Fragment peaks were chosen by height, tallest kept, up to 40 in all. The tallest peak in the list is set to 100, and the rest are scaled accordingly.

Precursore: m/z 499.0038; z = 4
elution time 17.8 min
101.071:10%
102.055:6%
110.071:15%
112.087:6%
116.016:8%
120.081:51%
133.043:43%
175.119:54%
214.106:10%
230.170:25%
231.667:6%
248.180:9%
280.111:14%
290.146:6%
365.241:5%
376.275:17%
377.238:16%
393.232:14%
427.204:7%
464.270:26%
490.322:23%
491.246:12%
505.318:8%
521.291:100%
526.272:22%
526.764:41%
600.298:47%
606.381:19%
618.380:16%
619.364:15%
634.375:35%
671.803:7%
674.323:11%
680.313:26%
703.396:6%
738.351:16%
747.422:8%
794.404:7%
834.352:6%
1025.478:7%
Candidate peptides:
  (+229.16)-YAGLC(+57.02)FASRPDVHDR - very strong
PTMs: a TMT 6/10/11-plex tag on the N-terminus and carbamidomethylation on C5
Chemical formula: C84[13C]4H134N25[15N]O25S
Calculated monoisotopic mass: 1991.9839 Da
Error: +1.1 ppm
Share of listed intensity explained: 76%
Bonds covered: 12 of 14
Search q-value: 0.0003
From protein: DNA polymerase (POLD1, A0A8V0X331)
Protein positions: 399-413
Stretches of unproven order: S8-R9, P10-D11
What each peak is:
  110.071 Imm-H
  112.087 Imm-R-NH3
  120.081 Imm-F
  133.043 Imm-C(cam)
  175.119 y1
  214.106 y3²⁺
  230.170 tag ion
  290.146 y2
  365.241 a1
  393.232 b1
  427.204 y3
  464.270 b2
  491.246 y8²⁺
  521.291 b3
  526.272 y4
  526.764 y9²⁺
  600.298 y10²⁺
  606.381 a4
  634.375 b4
  671.803 y11-NH3²⁺
  680.313 y11²⁺
  738.351 y6
  794.404 b5

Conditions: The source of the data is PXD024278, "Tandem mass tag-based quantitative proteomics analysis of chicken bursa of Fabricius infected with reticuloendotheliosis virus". Species: Gallus gallus. Experimental condition: strain: specific-pathogen-free chicken; material: bursa of Fabricius; fraction: 8. The peptides result from digestion with trypsin. Precursors were fragmented using HCD; instrument: Q Exactive Plus.